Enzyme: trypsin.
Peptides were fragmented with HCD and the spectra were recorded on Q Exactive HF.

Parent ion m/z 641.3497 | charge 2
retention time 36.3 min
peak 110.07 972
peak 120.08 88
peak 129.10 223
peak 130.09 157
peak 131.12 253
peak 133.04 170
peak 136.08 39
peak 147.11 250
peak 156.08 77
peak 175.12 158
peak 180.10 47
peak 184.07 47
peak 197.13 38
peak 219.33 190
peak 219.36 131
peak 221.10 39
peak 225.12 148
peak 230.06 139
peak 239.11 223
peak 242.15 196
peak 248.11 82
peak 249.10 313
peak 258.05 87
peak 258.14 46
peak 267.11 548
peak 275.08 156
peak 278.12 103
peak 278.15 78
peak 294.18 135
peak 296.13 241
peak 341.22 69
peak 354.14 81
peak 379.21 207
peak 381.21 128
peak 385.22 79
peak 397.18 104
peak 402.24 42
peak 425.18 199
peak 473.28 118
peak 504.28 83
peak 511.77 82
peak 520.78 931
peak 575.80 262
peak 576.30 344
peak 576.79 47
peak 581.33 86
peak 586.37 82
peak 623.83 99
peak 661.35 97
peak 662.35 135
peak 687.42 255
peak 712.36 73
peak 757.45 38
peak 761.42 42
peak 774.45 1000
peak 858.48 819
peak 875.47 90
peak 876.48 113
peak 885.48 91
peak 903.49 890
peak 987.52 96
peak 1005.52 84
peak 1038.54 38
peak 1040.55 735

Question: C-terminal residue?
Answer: Arginine, i.e. R.

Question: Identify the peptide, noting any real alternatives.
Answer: {"IQHESTLANLR": "99%"}

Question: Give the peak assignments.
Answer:
110.07 → imm H
175.12 → y1
225.12 → b2-NH3
239.11 → internal HE-CO
242.15 → b2
249.10 → internal HE-H2O
267.11 → internal HE
354.14 → internal HES
379.21 → b3
385.22 → y3-NH3
402.24 → y3
473.28 → y4
511.77 → y9-H2O++
520.78 → y9++
575.80 → y10-H2O++
576.30 → y10-NH3++
586.37 → y5
687.42 → y6
774.45 → y7
885.48 → y8-H2O
903.49 → y8
1040.55 → y9

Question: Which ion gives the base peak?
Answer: Peak m/z 774.45 -> y7: the last 7 residues (STLANLR), charge 1+.

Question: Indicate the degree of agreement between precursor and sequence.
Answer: Expected m/z 641.3491; deviation +0.9 ppm.